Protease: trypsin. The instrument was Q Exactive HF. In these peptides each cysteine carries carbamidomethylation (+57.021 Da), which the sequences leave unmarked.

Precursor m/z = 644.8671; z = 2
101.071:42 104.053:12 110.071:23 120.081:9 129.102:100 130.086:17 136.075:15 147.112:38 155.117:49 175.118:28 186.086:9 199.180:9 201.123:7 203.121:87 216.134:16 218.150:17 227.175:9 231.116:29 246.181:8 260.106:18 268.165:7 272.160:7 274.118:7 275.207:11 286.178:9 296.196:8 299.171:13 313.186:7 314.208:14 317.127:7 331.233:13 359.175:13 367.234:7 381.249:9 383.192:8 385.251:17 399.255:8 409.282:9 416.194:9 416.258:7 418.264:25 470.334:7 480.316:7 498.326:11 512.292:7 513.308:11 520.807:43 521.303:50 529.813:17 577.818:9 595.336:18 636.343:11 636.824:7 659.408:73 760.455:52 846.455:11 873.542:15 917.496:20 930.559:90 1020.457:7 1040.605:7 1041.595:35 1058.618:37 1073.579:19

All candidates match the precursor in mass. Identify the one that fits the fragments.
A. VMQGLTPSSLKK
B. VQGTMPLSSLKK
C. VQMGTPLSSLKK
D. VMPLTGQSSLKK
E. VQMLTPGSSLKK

A
Per candidate, the matched b and y ions number 12 for A, 3 for B, 7 for C, 6 for D and 5 for E.

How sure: 0.99
Ion assignments: 129.10 = y1-H2O | 930.56 = y9 | 203.12 = a2 | 659.41 = y6 | 760.46 = y7 | 521.30 = y10-NH3^2+ | 520.81 = y10-H2O^2+ | 101.07 = Imm-Q | 147.11 = y1 | 1058.62 = y10 | 1041.60 = y10-NH3 | 231.12 = b2 | 595.34 = y11^2+ | 260.11 = internal MQ | 130.09 = y1-NH3 | 529.81 = y10^2+ | 873.54 = y8 | 359.18 = b3 | 299.17 = internal QGL | 104.05 = Imm-M | 275.21 = y2 | 186.09 = internal QG | 416.19 = b4 | 272.16 = internal GLT | 201.12 = internal SL | 317.13 = internal MQG | 1040.61 = y10-H2O